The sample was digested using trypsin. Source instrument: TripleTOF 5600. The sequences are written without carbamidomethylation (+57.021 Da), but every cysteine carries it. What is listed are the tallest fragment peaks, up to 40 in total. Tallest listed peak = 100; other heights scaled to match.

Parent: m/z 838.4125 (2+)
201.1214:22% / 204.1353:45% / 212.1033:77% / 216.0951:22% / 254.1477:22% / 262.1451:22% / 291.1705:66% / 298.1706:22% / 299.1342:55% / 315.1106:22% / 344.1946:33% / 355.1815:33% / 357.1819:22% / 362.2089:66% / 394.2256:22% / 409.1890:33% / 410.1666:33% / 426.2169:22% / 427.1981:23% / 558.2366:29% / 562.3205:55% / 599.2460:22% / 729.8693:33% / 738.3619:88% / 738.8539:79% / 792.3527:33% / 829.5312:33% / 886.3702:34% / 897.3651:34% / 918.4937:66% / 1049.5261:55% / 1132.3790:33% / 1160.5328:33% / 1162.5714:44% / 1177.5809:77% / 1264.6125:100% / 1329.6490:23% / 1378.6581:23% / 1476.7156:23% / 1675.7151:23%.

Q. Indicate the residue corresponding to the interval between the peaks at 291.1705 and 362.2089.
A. The spacing comes out at 71.0384. That corresponds to alanine (A), residue mass 71.0371.

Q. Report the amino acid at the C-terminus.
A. Lysine (K)

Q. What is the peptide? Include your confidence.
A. ISPNSQMENLSLASGK (confidence 90%)

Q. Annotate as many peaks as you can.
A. 201.1214 b2 | 204.1353 y2 | 212.1033 int(PN) | 291.1705 y3 | 298.1706 b3 | 299.1342 int(SPN) | 344.1946 y4-H2O | 362.2089 y4 | 558.2366 int(PNSQM) | 562.3205 y6 | 738.3619 y14^2 | 918.4937 y9 | 1049.5261 y10 | 1177.5809 y11 | 1264.6125 y12 | 1378.6581 y13